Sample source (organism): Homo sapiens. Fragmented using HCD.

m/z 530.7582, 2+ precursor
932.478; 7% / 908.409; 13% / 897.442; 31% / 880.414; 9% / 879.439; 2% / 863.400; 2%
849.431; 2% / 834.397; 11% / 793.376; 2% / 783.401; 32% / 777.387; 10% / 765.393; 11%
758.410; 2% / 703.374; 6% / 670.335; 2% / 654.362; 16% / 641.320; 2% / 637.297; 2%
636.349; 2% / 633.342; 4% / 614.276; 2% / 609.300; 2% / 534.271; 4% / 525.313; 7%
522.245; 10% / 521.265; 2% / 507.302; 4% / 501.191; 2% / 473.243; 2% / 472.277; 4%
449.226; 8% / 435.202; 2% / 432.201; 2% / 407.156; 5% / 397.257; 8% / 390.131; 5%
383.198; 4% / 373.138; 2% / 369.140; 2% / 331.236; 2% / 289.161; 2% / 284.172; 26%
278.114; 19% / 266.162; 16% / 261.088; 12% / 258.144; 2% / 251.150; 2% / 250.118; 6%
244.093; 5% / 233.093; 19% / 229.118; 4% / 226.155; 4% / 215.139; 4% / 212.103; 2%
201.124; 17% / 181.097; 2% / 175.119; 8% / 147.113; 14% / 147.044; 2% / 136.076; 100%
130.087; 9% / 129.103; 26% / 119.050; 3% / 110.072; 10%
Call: YNEEQIHK
Posterior probability: 99%
Formula: C46H69N13O16
Intensity explained: 72%
Observed mass: 1059.502 Da
Labelled peaks:
110.072	imm(H)
129.103	y1-H2O
130.087	y1-NH3
136.076	imm(Y)
147.113	y1
244.093	internal NE
250.118	a2
251.150	internal IH
261.088	b2-NH3
266.162	y2-H2O
278.114	b2
284.172	y2
373.138	internal NEE
383.198	y6-H2O++
390.131	b3-NH3
397.257	y3
407.156	b3
449.226	y7++
501.191	internal NEEQ
507.302	y4-H2O
522.245	p-NH3++
525.313	y4
636.349	y5-H2O
654.362	y5
765.393	y6-H2O
783.401	y6
879.439	y7-H2O
880.414	y7-NH3
897.442	y7